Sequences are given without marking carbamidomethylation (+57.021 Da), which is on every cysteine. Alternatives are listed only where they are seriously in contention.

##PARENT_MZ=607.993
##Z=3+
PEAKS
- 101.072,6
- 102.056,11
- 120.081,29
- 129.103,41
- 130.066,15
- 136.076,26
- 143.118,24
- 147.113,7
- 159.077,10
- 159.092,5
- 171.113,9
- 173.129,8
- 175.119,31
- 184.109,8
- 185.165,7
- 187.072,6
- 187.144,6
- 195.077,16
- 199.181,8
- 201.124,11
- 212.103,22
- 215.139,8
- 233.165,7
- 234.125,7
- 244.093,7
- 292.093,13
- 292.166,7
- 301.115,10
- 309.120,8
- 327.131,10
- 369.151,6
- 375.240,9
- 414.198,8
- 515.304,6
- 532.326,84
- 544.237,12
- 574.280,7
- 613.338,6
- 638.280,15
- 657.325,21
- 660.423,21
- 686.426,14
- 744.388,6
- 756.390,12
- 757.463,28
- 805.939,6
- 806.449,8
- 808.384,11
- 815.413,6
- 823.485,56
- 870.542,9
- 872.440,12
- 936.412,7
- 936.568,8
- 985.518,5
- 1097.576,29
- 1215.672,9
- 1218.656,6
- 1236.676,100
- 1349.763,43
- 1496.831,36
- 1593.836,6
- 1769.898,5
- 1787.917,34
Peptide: NPNFLGNEIYKPFLR [99%]
Matched intensity: 57%; Bonds covered: 9 of 14; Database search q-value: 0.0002; Source protein: propanoyl-CoA C-acyltransferase (Tb08.26A17.500, Q57XD5); Protein positions: 237-251; Order not shown by the fragments: N1-P2, G6-E8, P12-L14
Identified fragments:
m/z 1236.676: y10
m/z 532.326: y4
m/z 823.485: y6
m/z 1349.763: y11
m/z 1496.831: y12
m/z 175.119: y1
m/z 120.081: F immonium
m/z 136.076: Y immonium
m/z 143.118: int(LG-CO)
m/z 212.103: b2
m/z 660.423: y5
m/z 195.077: b2-NH3
m/z 102.056: E immonium
m/z 301.115: int(GNE)
m/z 171.113: int(LG)
m/z 309.120: b3-NH3
m/z 936.568: y7
m/z 414.198: int(LGNE)
m/z 184.109: a2
m/z 244.093: int(NE)
m/z 292.166: int(YK)
m/z 1593.836: y13-NH3
m/z 1218.656: y10-H2O
m/z 805.939: y13²⁺
m/z 515.304: y4-NH3

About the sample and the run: The sample originates from Trypanosoma brucei. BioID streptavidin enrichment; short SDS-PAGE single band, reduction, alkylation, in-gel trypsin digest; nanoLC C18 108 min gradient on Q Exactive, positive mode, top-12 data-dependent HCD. Recorded for this sample: material: cells; time: bloodstream form. The protease here was trypsin. MS used: Q Exactive. Peaks come from MaxQuant's processed lists, in which most multiply charged fragments are given as 1+.